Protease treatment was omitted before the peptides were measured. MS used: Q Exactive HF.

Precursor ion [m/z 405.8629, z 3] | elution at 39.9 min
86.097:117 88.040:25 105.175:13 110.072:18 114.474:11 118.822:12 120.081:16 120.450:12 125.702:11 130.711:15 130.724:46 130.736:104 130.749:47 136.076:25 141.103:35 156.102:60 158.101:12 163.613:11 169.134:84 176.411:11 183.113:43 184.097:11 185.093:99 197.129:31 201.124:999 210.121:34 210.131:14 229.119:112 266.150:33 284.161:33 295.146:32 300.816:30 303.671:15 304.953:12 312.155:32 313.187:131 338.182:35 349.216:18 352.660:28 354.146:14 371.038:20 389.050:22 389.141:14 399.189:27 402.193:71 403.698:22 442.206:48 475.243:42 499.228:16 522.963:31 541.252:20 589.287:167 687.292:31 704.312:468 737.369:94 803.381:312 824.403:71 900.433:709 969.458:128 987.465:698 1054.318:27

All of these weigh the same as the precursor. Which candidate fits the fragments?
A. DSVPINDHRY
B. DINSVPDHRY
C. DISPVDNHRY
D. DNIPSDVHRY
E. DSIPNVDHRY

DISPVDNHRY, choice C.

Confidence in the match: very strong
What each peak is: 338.18 [y2], 475.24 [y3], 589.29 [y4], 295.15 [y4^2], 704.31 [y5], 352.66 [y5^2], 803.38 [y6], 402.19 [y6^2], 900.43 [y7], 300.82 [y7^3], 987.47 [y8], 229.12 [b2], 442.21 [y7-NH3^2], 969.46 [y8-H2O], 88.04 [a1], 201.12 [a2], 169.13 [int. PV-CO], 185.09 [int. SP], 197.13 [int. PV], 266.15 [int. SPV-H2O], 284.16 [int. SPV], 312.16 [int. PVD], 399.19 [int. SPVD], 86.10 [imm. L/I], 110.07 [imm. H], 136.08 [imm. Y]